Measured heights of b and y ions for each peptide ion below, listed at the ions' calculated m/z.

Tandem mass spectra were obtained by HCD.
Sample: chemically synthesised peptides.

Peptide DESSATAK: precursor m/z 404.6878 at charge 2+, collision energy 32
  147.113:44 y1
  218.150:27 y2
  245.077:28 b2
  319.198:30 y3
  390.235:11 y4
  477.267:33 y5
  564.299:100 y6
  693.341:4 y7

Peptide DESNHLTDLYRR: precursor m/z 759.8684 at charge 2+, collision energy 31
  175.119:37 y1
  245.077:5 b2
  537.296:18 y8^2
  583.211:13 b5
  594.318:6 y9^2
  607.367:43 y4
  637.834:38 y10^2
  672.813:2 b11^2
  696.295:10 b6
  702.355:100 y11^2
  722.394:4 y5
  797.342:7 b7
  823.442:6 y6
  912.369:30 b8
  936.526:5 y7
  1025.453:2 b9
  1344.618:11 b11

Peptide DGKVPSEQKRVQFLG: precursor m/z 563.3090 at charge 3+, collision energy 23
  173.056:1 b2
  189.123:1 y2
  301.151:1 b3
  336.192:1 y3
  357.177:1 b7^2
  400.219:1 b4
  421.206:1 b8^2
  488.290:1 y8^2
  497.272:1 b5
  563.304:100 b10^2
  563.319:100 y5
  612.838:1 b11^2
  644.854:3 y11^2
  676.868:1 b12^2
  694.388:2 y12^2
  713.346:1 b7
  719.420:1 y6
  750.402:1 b13^2
  758.436:1 y13^2
  806.944:1 b14^2

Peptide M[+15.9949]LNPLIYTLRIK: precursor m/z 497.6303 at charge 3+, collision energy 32
  147.113:8 y1
  260.197:7 y2
  261.127:30 b2
  265.195:1 y4^2
  315.719:8 y5^2
  375.170:26 b3
  397.250:27 y6^2
  416.298:7 y3
  453.792:10 y7^2
  472.222:12 b4
  510.334:4 y8^2
  529.382:28 y4
  558.861:33 y9^2
  585.307:17 b5
  615.882:13 y10^2
  630.430:66 y5
  672.424:2 y11^2
  698.391:6 b6
  793.493:100 y6
  906.577:39 y7
  1019.661:5 y8
  1116.714:3 y9

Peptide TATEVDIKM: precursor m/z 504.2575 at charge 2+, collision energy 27
  150.058:13 y1
  173.092:70 b2
  274.140:10 b3
  278.153:33 y2
  367.691:1 y6^2
  391.237:28 y3
  403.182:6 b4
  418.215:20 y7^2
  429.732:2 b8^2
  453.734:2 y8^2
  502.251:4 b5
  506.264:19 y4
  605.333:36 y5
  617.278:8 b6
  730.362:3 b7
  734.375:25 y6
  835.423:100 y7
  858.457:2 b8
  906.460:9 y8

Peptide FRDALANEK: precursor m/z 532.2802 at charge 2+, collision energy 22
  147.113:58 y1
  276.155:31 y2
  304.177:15 b2
  390.198:18 y3
  419.204:15 b3
  459.227:19 b8^2
  461.235:15 y4
  490.241:7 b4
  603.325:35 b5
  645.357:22 y6
  674.362:46 b6
  760.384:24 y7
  788.405:59 b7
  917.448:100 b8

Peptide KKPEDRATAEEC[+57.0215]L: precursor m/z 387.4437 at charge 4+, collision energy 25
  129.102:14 b2^2
  132.102:29 y1
  257.197:9 b2
  292.133:4 y2
  333.186:3 b9^3
  376.200:23 b10^3
  419.214:39 b11^3
  472.558:3 b12^3
  499.275:21 b9^2
  563.796:100 b10^2
  628.318:98 b11^2